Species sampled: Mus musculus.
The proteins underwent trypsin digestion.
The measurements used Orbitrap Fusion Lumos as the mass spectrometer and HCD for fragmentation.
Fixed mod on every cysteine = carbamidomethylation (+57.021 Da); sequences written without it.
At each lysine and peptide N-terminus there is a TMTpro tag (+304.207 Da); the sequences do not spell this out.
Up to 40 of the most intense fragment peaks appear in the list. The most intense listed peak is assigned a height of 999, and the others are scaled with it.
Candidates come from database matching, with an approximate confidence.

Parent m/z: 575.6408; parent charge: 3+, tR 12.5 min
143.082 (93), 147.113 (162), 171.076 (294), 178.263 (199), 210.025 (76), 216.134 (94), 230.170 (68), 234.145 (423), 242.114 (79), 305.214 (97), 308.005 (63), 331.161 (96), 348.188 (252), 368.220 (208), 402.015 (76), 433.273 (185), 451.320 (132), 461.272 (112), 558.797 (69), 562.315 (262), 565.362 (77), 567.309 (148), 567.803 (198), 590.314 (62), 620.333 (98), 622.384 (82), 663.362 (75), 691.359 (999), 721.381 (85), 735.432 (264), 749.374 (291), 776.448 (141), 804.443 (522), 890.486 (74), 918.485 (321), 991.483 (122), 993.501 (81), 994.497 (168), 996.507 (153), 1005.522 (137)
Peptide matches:
1) GNSGEP(+15.99)GAP(+15.99)GNK (moderate)
Ion assignments: intact tag = 305.214, y4^2 = 368.220, y1 = 451.320, y2 = 565.362, b4 = 620.333, y3 = 622.384, a5 = 721.381, y4 = 735.432, b5 = 749.374